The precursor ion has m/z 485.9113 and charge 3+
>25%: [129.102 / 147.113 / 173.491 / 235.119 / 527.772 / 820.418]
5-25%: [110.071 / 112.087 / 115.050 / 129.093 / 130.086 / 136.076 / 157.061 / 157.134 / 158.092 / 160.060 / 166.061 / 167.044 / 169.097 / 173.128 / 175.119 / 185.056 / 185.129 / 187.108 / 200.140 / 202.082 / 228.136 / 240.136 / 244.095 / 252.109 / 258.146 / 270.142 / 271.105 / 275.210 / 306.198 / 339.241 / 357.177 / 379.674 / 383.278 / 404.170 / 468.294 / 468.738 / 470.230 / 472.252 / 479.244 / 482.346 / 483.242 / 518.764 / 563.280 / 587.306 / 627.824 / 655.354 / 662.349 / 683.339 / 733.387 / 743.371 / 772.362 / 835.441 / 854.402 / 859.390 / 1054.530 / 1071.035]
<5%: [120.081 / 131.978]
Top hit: SNSLPHSAVSNAGSK - 99%
Molecular formula: C59H98N20O23
Calculated monoisotopic mass: 1454.7114 Da
Mass error: +0.5 ppm
Explained intensity: 37%
Backbone bonds with an ion: 8 of 14
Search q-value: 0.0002
Protein match: WD repeat-containing protein 20 (WDR20, Q8TBZ3)
Protein positions: 432-446
Species: Homo sapiens
Peak annotations: y1-18 = 129.102, y9 = 820.418, y1 = 147.113, y11(2+) = 527.772, immonium H = 110.071, y11-18(2+) = 518.764, y1-17 = 130.086, y10(2+) = 479.244, y6 = 563.280, y8 = 733.387, int SAV-18 = 240.136, y11 = 1054.530, b2 = 202.082, y13(2+) = 627.824, int SAV = 258.146, y7 = 662.349, b2-17 = 185.056, b3-18 = 271.105

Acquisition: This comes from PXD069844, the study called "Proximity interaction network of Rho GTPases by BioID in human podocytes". Species of origin: Homo sapiens. Sample details: material: immortalized podocytes, streptavidin pulldown; treatment: BioID bait Rac1; genotype: nucleotide-free mutant. The digest was prepared with trypsin. Data were collected on Orbitrap Fusion.